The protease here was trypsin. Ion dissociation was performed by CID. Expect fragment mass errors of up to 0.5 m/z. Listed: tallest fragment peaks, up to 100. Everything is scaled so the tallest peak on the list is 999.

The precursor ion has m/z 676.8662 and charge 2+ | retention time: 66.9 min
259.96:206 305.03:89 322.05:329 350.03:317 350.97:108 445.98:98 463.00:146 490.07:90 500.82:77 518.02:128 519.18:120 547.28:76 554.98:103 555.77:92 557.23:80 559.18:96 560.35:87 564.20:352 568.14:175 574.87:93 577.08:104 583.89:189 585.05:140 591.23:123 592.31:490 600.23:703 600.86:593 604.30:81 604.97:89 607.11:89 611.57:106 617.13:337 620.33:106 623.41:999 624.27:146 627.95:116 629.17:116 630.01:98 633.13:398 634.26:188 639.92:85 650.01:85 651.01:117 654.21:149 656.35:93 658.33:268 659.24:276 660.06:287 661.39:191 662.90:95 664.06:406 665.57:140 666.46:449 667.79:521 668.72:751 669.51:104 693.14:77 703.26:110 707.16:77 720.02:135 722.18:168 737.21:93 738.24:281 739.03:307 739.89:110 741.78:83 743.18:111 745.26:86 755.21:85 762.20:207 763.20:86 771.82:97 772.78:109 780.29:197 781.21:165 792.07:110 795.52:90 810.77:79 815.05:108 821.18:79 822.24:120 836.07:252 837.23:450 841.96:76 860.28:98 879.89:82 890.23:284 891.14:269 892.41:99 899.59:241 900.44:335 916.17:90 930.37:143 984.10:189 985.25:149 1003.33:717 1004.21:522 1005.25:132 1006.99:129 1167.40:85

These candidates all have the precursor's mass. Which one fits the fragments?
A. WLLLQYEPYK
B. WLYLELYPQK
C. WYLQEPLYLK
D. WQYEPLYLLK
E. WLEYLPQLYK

Select C (WYLQEPLYLK). The number of matched b and y ions is 3 for A, 4 for B, 12 for C, 3 for D and 4 for E.

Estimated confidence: 99%
Fragment matches: y2+ 259.96, a2+ 322.05, b2+ 350.03, b2+ isotope 350.97, b3+ 463.00, b4+ 591.23, y5+ 633.13, y5+ isotope 634.26, prec-H2O++ 667.79, b5+ 720.02, y6+ 762.20, y6+ isotope 763.20, y7+ 890.23, b7+ 930.37, y8+ 1003.33, y8+ isotope 1004.21